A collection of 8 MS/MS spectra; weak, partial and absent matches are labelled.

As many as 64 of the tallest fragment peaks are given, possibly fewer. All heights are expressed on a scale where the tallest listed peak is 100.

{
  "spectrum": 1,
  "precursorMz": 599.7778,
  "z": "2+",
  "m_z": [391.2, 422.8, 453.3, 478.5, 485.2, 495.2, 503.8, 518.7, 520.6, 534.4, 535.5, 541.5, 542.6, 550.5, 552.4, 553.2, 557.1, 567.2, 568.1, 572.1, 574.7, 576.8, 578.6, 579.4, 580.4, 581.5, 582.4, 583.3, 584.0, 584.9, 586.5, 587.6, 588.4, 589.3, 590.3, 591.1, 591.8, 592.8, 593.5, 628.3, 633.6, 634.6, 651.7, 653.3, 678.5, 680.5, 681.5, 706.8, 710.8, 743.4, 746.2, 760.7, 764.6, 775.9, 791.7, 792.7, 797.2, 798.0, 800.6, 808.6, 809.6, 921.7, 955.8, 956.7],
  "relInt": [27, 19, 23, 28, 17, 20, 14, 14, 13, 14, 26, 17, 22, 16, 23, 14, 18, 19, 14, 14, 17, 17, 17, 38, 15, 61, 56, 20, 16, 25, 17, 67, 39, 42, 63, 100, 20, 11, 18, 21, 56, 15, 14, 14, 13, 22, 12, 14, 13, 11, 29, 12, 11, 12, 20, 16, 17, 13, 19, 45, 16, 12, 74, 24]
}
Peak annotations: 391.2 is b3, 453.3 is y3, 478.5 is y7++, 552.4 is y4, 591.1 is precursor-H2O++, 680.5 is y5, 681.5 is y5 M+1, 808.6 is y6, 809.6 is y6 M+1, 955.8 is y7, 956.7 is y7 M+1
Peptide matches:
  NEFQQVYDR (0.65)

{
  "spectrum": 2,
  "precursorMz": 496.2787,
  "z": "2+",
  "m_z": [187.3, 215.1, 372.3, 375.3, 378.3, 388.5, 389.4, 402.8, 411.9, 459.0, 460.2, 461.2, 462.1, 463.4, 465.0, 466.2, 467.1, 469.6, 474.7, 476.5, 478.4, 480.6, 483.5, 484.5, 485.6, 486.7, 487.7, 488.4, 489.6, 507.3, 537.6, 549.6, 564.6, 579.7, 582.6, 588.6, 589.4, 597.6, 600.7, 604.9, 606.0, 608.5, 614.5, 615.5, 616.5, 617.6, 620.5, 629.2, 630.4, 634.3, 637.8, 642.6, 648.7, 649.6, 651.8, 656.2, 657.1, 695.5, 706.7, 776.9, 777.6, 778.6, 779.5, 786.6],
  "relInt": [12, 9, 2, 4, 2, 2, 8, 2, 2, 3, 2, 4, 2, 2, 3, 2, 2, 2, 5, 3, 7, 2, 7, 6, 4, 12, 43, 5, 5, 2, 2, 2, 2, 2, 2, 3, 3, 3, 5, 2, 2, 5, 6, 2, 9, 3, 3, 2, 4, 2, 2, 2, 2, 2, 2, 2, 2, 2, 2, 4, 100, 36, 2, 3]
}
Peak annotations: none made
Peptide matches: unidentified

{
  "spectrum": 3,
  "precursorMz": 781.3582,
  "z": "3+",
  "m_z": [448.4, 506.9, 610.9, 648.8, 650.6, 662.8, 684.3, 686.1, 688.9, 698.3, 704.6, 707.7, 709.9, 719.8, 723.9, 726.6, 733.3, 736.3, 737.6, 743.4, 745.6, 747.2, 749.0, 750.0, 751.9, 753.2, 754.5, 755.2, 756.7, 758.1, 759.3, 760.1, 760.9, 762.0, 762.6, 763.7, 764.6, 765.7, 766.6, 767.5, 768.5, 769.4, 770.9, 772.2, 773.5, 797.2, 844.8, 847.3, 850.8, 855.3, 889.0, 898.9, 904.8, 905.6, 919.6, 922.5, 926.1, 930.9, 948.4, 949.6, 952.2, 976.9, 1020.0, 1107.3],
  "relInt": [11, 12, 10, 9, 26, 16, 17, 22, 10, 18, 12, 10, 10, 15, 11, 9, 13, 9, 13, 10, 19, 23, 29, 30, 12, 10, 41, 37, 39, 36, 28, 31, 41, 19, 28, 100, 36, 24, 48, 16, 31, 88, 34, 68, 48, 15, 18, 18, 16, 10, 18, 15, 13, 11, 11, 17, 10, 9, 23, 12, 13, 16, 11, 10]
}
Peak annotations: none made
Peptide matches: unassigned

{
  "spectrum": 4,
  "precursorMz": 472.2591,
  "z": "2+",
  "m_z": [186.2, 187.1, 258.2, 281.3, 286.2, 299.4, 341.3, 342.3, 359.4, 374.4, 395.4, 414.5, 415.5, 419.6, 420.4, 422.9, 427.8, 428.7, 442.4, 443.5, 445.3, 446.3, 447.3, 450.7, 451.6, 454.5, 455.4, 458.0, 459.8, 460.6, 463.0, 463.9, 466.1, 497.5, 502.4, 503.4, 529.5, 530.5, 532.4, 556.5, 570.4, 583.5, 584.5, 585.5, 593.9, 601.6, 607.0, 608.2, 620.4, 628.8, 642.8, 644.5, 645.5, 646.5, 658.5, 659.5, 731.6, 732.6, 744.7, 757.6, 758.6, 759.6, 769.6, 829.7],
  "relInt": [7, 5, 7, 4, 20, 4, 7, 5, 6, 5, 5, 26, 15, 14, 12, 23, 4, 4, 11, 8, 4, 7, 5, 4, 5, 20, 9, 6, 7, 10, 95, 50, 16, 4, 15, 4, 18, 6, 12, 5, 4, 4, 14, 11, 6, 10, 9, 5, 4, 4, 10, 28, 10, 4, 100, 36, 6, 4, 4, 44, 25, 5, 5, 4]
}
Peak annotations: 258.2 is a2, 286.2 is b2, 374.4 is y3, 422.9 is y7++, 442.4 is b4, 463.0 is precursor-H2O++, 502.4 is y4, 503.4 is y4 M+1, 570.4 is b5, 584.5 is y5-NH3, 601.6 is y5, 658.5 is y6, 659.5 is y6 M+1, 769.6 is b7
Peptide matches:
  VWGVQAQR (0.85)

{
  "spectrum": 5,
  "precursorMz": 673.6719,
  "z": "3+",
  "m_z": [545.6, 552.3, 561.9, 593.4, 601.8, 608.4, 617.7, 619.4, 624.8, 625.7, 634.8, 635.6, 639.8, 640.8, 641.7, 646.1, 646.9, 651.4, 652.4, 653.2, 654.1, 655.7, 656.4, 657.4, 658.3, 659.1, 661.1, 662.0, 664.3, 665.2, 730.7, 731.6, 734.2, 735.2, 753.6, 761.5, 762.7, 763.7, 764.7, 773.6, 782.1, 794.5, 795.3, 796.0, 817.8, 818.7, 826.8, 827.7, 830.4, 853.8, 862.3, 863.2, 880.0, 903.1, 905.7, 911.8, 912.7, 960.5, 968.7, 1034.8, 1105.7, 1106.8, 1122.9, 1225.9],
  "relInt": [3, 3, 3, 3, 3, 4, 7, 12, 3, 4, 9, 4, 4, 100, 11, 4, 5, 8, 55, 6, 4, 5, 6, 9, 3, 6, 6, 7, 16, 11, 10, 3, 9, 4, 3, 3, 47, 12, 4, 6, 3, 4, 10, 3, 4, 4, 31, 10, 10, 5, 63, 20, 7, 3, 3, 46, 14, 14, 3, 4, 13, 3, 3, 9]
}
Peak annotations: none made
Peptide matches: none found

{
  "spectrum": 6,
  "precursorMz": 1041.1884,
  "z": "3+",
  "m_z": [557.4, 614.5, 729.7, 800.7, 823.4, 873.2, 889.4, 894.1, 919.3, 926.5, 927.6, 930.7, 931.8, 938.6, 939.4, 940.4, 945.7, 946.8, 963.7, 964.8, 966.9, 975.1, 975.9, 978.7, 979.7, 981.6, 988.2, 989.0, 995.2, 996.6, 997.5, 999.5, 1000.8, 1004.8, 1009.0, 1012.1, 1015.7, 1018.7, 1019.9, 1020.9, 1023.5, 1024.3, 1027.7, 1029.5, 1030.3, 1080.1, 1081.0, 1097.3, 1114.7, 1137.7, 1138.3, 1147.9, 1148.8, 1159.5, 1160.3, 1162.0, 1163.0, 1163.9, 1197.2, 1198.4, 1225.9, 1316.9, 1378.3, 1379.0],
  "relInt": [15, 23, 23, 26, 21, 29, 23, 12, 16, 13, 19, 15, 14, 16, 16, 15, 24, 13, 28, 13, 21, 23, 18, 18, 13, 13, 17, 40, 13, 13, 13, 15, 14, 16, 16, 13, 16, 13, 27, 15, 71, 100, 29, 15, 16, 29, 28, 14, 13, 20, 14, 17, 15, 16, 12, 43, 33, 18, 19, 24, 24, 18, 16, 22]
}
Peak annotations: 557.4 is y5, 614.5 is y6, 729.7 is y7, 800.7 is y8, 938.6 is b18++, 945.7 is y9-H2O or b9-NH3, 963.7 is y9, 964.8 is y9 M+1, 988.2 is b19++, 1023.5 is b20++, 1147.9 is y11, 1162.0 is b22++, 1197.2 is b23++
Peptide matches:
  GIDVNMNAM(ox)PDVAM(ox)TLAVVALYADGPTAIR (0.25)
  GIDVNM(ox)NAMPDVAM(ox)TLAVVALYADGPTAIR (0.20)
  GIDVNM(ox)NAM(ox)PDVAMTLAVVALYADGPTAIR (0.15)
The site of the modification is ambiguous.

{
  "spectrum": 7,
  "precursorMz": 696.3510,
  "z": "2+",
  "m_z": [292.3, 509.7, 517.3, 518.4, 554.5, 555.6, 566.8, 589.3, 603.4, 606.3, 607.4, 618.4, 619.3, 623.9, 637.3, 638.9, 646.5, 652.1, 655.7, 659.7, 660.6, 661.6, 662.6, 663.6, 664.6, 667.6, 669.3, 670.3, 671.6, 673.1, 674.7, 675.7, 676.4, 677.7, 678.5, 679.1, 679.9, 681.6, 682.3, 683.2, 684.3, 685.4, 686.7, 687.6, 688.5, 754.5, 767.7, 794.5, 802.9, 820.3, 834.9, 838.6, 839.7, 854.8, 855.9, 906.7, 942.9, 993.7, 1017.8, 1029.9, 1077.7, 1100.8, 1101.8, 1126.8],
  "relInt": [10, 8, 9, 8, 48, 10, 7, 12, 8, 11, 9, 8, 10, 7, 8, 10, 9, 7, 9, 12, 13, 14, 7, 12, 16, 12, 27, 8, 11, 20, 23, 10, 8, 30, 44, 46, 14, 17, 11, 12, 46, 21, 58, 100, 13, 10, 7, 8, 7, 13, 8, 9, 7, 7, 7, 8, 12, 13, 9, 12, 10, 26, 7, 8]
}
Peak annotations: 292.3 is b2, 554.5 is y5, 555.6 is y5 M+1, 667.6 is y6, 687.6 is precursor-H2O++, 754.5 is y7, 838.6 is b8, 1029.9 is y10, 1100.8 is y11, 1101.8 is y11 M+1
Peptide matches:
  YQASSTSLPQGPR (0.75)

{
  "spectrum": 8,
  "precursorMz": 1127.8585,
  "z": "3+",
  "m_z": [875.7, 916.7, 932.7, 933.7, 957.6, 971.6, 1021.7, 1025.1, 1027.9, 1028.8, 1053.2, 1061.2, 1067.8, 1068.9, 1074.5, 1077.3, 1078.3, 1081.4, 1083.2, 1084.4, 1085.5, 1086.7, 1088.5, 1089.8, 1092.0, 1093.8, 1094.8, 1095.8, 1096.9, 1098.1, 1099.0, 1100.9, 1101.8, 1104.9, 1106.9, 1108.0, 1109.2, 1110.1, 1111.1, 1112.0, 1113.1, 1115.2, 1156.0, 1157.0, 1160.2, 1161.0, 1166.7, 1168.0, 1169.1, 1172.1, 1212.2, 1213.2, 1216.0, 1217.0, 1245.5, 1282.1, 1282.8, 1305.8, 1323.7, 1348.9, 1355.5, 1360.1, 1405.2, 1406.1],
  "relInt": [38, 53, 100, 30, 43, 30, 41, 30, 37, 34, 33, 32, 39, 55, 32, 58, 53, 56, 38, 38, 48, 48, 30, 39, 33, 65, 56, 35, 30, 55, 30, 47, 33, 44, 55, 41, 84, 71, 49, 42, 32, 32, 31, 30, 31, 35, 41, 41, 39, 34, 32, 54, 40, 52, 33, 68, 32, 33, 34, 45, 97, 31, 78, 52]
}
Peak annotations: 875.7 is y7, 932.7 is y8, 933.7 is y8 M+1, 957.6 is b9, 1061.2 is b19++, 1213.2 is y21++, 1305.8 is y23++, 1348.9 is y12
Peptide matches:
  VLTVDEDGKPLDMYESLQSESIGFM(ox)TTGM(ox)R (0.15)
  VLTVDEDGKPLDM(ox)YESLQSESIGFM(ox)TTGMR (0.10)
  VLTVDEDGKPLDM(ox)YESLQSESIGFMTTGM(ox)R (0.10)
The site of the modification is ambiguous.

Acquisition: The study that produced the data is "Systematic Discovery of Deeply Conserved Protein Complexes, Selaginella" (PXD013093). Source species: Selaginella moellendorffii. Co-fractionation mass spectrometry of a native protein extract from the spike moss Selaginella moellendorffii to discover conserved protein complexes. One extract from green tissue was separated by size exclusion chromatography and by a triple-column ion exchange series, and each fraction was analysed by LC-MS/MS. Proteolysis: trypsin. The instrument in this experiment was Orbitrap Fusion Lumos. MS2 resolution: low (0.5 m/z tolerance).